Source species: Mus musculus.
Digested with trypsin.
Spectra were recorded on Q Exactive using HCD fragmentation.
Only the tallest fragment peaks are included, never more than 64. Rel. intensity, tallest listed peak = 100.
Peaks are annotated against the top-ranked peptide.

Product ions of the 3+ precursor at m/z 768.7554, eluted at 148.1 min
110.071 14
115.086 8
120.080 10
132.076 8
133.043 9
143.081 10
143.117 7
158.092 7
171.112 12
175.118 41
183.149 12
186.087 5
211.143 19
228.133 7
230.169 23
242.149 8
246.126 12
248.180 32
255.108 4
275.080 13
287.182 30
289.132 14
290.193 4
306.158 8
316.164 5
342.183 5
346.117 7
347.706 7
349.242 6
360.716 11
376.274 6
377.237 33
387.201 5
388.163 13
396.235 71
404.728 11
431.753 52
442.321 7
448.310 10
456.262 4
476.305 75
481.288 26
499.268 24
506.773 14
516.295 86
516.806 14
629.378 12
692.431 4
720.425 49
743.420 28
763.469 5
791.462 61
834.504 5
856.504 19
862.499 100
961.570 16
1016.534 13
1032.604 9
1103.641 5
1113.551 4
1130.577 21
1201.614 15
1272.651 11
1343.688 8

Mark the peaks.
115.086 (int(AA-CO)) | 120.080 (F immonium) | 133.043 (C(cam) immonium) | 143.081 (int(AA)) | 143.117 (int(AV-CO)) | 158.092 (y(1)-NH3) | 171.112 (int(AV)) | 175.118 (y(1)) | 183.149 (int(IP-CO)) | 186.087 (int(AN)) | 211.143 (int(IP)) | 228.133 (int(IN)) | 230.169 (intact tag) | 242.149 (int(AAV)) | 275.080 (int(NC(+57.02))) | 289.132 (y(2)-NH3) | 306.158 (y(2)) | 316.164 (int(PFA)) | 342.183 (int(PLM)) | 346.117 (int(ANC(+57.02))) | 349.242 (a(1)) | 377.237 (b(1)) | 387.201 (int(PFAA)) | 388.163 (int(NC(+57.02)I)) | 448.310 (a(2)) | 476.305 (b(2)) | 499.268 (y(4)-NH3) | 516.295 (y(4)) | 629.378 (y(5)) | 692.431 (a(4)) | 720.425 (b(4)) | 743.420 (y(6)) | 763.469 (a(5)) | 791.462 (b(5)) | 834.504 (a(6)) | 856.504 (y(7)) | 862.499 (b(6)) | 961.570 (b(7)) | 1016.534 (y(8)) | 1032.604 (b(8)) | 1103.641 (b(9)) | 1113.551 (y(9)-NH3) | 1130.577 (y(9)) | 1201.614 (y(10)) | 1272.651 (y(11)) | 1343.688 (y(12))

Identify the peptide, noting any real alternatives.
#1 (+229.16)-FVPFAAVAAANC(+57.02)INIPLMR | very high

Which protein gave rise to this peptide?
Sideroflexin-1 (Sfxn1, Q99JR1), residues 179 to 197 (shared; other genes: 1).

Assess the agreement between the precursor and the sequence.
Error -1.8 ppm vs. calculated m/z 768.7568.

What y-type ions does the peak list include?
y1, y2, y4, y5, y6, y7, y8, y9, y10, y11 and y12.

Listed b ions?
b1, b2, b4, b5, b6, b7, b8 and b9.